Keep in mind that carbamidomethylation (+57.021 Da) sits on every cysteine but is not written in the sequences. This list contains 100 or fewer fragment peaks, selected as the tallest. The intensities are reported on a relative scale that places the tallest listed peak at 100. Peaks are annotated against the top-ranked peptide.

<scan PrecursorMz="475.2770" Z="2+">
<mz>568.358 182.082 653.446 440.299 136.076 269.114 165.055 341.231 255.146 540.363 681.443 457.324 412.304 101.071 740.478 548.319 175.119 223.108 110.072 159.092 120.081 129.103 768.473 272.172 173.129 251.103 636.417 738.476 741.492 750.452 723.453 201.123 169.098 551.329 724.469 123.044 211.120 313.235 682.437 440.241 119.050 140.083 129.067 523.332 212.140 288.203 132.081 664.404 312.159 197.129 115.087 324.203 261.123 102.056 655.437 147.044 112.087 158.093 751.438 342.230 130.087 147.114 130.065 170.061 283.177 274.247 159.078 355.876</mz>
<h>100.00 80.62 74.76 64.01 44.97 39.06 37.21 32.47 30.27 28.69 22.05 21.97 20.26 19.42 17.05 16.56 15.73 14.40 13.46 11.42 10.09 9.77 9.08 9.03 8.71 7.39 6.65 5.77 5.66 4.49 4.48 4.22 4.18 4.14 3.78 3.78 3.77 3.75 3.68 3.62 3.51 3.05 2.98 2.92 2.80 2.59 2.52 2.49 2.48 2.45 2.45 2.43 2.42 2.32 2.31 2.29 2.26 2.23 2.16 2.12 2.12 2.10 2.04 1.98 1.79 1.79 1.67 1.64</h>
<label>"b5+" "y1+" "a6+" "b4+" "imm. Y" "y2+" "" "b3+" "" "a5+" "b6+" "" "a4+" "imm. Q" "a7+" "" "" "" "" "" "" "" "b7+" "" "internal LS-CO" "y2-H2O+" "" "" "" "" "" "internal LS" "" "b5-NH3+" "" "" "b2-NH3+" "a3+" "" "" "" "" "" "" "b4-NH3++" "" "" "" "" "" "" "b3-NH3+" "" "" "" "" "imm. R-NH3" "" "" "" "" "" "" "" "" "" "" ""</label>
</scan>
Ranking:
1) RALVQLSY [98%]
Elemental formula: C43H72N12O12; Theoretical neutral mass: 948.5393 Da; Bond coverage: 5 of 7; Protein's organism: Neurospora crassa; Measured neutral mass: 948.539 Da; Order not fixed by the main ion series: R1-L3

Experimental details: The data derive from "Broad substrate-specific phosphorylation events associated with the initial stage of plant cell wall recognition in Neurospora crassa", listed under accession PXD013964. Material from Neurospora crassa was analysed. Sample details: strain: FGSC 2489; genotype: wild type; medium: Vogel's salts, pre-grown on 2% sucrose; treatment: D-xylose; dose: 2 mM; time: 2 minute. Protease: trypsin. The instrument was Q Exactive.